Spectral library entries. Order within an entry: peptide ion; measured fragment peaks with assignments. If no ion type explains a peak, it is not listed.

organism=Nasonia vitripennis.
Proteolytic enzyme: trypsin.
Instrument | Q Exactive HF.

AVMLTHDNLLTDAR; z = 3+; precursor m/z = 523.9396
110.071	19	imm H
143.118	100	a2
171.112	29	b2
175.119	19	y1
197.128	7	int(LT-H2O)
215.139	9	int(LT)
217.136	13	int(ML-CO)
239.112	7	int(TH)
245.131	7	int(ML)
246.155	70	y2
361.182	6	y3
462.228	26	y4
527.765	19	y9²⁺
569.280	6	y10-H2O²⁺
575.314	19	y5
578.289	19	y10²⁺
634.829	8	y11²⁺
688.390	6	y6
689.339	12	b13-H2O²⁺
691.345	7	y12-H2O²⁺
700.353	30	y12²⁺
802.444	10	y7
882.415	6	b8
917.464	21	y8
995.491	6	b9
1054.521	9	y9
1155.566	9	y10
Conf.: very strong, 99%

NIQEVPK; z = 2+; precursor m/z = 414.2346
70.066	32	imm P
72.081	27	imm V
84.045	8	imm E-H2O
84.081	28	imm K-NH3
86.097	95	imm L/I
87.056	7	a1
101.071	16	imm Q
101.107	4	imm K
102.055	8	imm E
129.102	48	y1-H2O
130.086	14	y1-NH3
147.112	22	y1
197.128	4	int(VP)
200.139	100	a2
201.123	11	int(EV-CO)
226.154	13	y2-H2O
228.133	12	b2
229.118	5	int(EV)
242.149	4	int(IQ)
244.165	79	y2
258.108	10	int(QE)
339.164	9	b3-NH3
343.234	9	y3
454.265	4	y4-H2O
472.275	5	y4
582.322	5	y5-H2O
583.309	10	y5-NH3
600.329	14	y5
Conf.: very strong, 99%

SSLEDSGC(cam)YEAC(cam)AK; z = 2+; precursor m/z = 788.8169
129.102	66	y1-H2O
130.086	17	y1-NH3
147.076	10	a2
147.113	38	y1
175.071	21	b2
201.122	21	y2-NH3
215.138	18	int(LE-CO)
218.149	22	y2
243.133	33	int(LE)
270.144	74	b3-H2O
288.155	16	b3
358.160	23	int(LED)
378.181	40	y3
399.191	9	b4-H2O
417.197	15	b4
449.217	51	y4
578.257	30	y5
741.320	35	y6
901.352	17	y7
958.372	69	y8
1045.403	71	y9
1160.433	100	y10
1271.472	13	y11-H2O
1289.474	52	y11
Conf.: very strong, 99%

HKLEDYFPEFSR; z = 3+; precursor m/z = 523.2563
110.071	12	imm H
120.081	65	imm F
136.075	51	imm Y
175.119	23	y1
199.107	5	int(PE-CO)
227.101	9	int(PE)
318.160	32	y5²⁺
393.691	6	b6²⁺
409.219	17	y3
538.263	15	y4
623.307	7	b5
635.314	100	y5
782.379	8	y6
786.376	13	b6
933.444	7	b7
Conf.: very strong, 99%

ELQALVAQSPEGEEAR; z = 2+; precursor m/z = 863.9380
175.119	23	y1
200.102	8	int(QA)
215.138	9	a2
242.149	8	int(LQ)
313.186	13	int(LQA)
353.181	27	b3-H2O
371.192	17	b3
424.218	28	b4-H2O
442.229	32	b4
527.321	10	a5
537.304	13	b5-H2O
555.315	20	b5
561.262	10	y5
654.388	10	b6
787.358	38	y7
854.924	10	prec-H2O²⁺
874.389	49	y8
985.422	10	y9-NH3
1002.445	30	y9
1073.485	100	y10
1172.553	65	y11
1285.632	23	y12
1356.675	17	y13
Conf.: very strong, 99%